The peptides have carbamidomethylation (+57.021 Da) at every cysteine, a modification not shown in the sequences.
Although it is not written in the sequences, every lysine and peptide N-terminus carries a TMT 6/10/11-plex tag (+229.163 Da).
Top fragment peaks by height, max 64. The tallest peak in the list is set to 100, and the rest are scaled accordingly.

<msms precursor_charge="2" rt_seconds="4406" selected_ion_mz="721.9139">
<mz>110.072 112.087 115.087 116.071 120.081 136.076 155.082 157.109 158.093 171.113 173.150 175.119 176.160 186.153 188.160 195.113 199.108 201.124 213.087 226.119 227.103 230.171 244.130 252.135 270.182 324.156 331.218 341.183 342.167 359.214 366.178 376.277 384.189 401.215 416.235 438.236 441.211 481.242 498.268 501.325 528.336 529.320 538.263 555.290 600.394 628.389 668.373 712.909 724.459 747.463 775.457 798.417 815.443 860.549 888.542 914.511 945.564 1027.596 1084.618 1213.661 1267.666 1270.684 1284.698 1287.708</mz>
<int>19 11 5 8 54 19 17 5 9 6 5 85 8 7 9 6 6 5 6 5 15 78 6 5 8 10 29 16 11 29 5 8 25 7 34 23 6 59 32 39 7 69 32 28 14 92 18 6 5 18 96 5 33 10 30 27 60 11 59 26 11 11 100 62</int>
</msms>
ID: EGLVFLGPPER [99%]
Modified residues: only the fixed ones; Monoisotopic mass: 1441.8132 Da; Mass error: +0.0 ppm; Share of listed intensity explained: 75%
Annotated peaks: 175.119 -> y1+ +R, 401.215 -> y3+ +PE, 498.268 -> y4+ +P, 555.290 -> y5+ +G, 668.373 -> y6+ +L, 815.443 -> y7+ +F, 914.511 -> y8+ +V, 1027.596 -> y9+ +L, 1084.618 -> y10+ +G, 359.214 -> b1+ +E, 416.235 -> b2+ +G, 529.320 -> b3+ +L, 628.389 -> b4+ +V, 775.457 -> b5+ +F, 888.542 -> b6+ +L, 945.564 -> b7+ +G, 157.109 -> y1-H2O+, 158.093 -> y1-NH3+, 384.189 -> y3-NH3+, 481.242 -> y4-NH3+, 538.263 -> y5-NH3+, 798.417 -> y7-NH3+, 331.218 -> a1+, 501.325 -> a3+, 600.394 -> a4+, 747.463 -> a5+, 860.549 -> a6+, 712.909 -> parent-H2O++, 155.082 -> GP internal, 171.113 -> GL internal, 195.113 -> PP internal, 199.108 -> PE-CO internal, 227.103 -> PE internal, 252.135 -> GPP internal, 270.182 -> GLV internal, 324.156 -> PPE internal, 112.087 -> imm(R-NH3), 120.081 -> imm(F), 230.171 -> cleaved tag

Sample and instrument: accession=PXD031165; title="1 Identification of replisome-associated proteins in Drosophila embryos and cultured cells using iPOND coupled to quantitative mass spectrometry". Sampled organism(s): Drosophila melanogaster. Experimental condition: extract: iPOND streptavidin pull-down of EdU-labelled nascent chromatin; multiplexed conditions: EdU pulse and thymidine chase replicates. Protease for the digest: trypsin. The fragmentation method was HCD.